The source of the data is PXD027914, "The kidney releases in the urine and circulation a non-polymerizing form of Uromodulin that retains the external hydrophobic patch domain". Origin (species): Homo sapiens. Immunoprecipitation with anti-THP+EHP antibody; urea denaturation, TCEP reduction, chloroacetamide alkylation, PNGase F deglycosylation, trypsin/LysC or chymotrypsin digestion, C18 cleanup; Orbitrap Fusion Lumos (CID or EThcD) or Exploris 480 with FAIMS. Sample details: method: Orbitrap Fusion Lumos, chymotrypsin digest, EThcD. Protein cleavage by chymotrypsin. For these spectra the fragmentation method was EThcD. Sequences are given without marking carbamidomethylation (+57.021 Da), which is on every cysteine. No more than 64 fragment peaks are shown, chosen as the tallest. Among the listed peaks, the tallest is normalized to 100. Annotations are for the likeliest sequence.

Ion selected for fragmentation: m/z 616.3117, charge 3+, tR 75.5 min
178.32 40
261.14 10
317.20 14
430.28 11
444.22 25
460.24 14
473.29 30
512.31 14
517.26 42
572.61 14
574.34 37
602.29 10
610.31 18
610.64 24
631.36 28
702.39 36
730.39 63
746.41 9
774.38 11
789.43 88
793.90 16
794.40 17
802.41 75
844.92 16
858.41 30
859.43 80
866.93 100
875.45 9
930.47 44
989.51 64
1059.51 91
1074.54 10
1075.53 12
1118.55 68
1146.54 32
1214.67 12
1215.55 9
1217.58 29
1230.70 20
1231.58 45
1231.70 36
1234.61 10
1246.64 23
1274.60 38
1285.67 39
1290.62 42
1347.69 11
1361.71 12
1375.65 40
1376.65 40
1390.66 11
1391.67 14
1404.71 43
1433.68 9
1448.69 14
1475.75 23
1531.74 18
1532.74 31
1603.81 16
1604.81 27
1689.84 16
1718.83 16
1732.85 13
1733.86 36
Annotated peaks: 261.14 is y2, 460.24 is y4, 517.26 is y5, 746.41 is y7, 875.45 is y8, 1075.53 is y10, 1290.62 is y13, 1391.67 is y14, 1448.69 is y15, 774.38 is y16^2, 444.22 is z4, 602.29 is z6, 730.39 is z7, 859.43 is z8, 930.47 is z9, 1059.51 is z10, 1146.54 is z11, 1217.58 is z12, 1274.60 is z13, 1375.65 is z14, 1531.74 is z16, 793.90 is b16^2, 858.41 is b17^2, 317.20 is c2, 473.29 is c4, 574.34 is c5, 631.36 is c6, 702.39 is c7, 789.43 is c8, 989.51 is c10, 1118.55 is c11, 1246.64 is c12, 1347.69 is c13, 1404.71 is c14, 1475.75 is c15, 1603.81 is c16, 802.41 is c16^2, 1732.85 is c17, 866.93 is c17^2, 1376.65 is z14+H, 1433.68 is z15+H, 1532.74 is z16+H, 1718.83 is z17+H, 610.31 is prec-H2O^3, 610.64 is prec-NH3^3, 794.40 is b16^2+i, 1604.81 is c16+i
Candidate: LWVGTGASEAEKTGAQEL
Conf.: 0.99
Theoretical neutral mass: 1845.9109 Da; Precursor error: +1.3 ppm; Matched intensity: 82%; Cleavages seen: 16 of 17; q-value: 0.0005; Source protein: Gelsolin (GSN, P06396); Location: 604-621; Stretches of unproven order: L1-W2